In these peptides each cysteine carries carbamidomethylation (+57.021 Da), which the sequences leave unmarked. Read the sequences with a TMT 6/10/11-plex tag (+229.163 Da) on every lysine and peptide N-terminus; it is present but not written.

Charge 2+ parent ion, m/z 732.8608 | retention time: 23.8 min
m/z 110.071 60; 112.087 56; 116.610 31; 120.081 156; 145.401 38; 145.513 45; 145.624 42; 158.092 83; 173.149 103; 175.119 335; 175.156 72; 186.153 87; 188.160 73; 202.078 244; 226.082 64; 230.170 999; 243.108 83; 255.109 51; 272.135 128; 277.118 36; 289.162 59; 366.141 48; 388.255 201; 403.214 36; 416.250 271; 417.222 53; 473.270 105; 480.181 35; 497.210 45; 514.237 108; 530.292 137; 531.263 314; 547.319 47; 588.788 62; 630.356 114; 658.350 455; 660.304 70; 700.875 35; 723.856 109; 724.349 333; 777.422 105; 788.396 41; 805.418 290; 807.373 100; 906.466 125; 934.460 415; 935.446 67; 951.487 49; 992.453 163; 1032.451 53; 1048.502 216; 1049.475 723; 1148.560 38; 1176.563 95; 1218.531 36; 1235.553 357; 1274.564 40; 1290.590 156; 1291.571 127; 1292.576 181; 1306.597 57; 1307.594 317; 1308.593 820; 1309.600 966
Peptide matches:
- WGGQFENQNR (confidence 99%)
Modifications: only the fixed ones
Chemical formula: C61[13C]4H94N19[15N]O19
Precursor mass error: -2.6 ppm
Cleavages seen: 9 of 9
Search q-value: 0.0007
Measured neutral mass: 1463.707 Da
Order not fixed by the main ion series: none
Ion assignments: 175.12 = y1; 289.16 = y2; 417.22 = y3; 531.26 = y4; 660.30 = y5; 807.37 = y6; 992.45 = y8; 1049.48 = y9; 416.25 = b1; 473.27 = b2; 530.29 = b3; 658.35 = b4; 805.42 = b5; 934.46 = b6; 1048.50 = b7; 1176.56 = b8; 158.09 = y1-NH3; 272.14 = y2-NH3; 514.24 = y4-NH3; 1032.45 = y9-NH3; 788.40 = b5-NH3; 388.26 = a1; 630.36 = a4; 777.42 = a5; 906.47 = a6; 1148.56 = a8; 723.86 = prec-H2O(2+); 724.35 = prec-NH3(2+); 243.11 = internal-NQ; 277.12 = internal-FE; 112.09 = imm. R-NH3; 120.08 = imm. F; 230.17 = intact tag

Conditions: The sample was sourced from Chryseobacterium sp. P567. Sample conditions: strain: WX1; material: cells; time: 24 h; medium: doxycycline degradation medium. Protease used: trypsin. Fragmentation was carried out by HCD, with Orbitrap Exploris 480 as the instrument.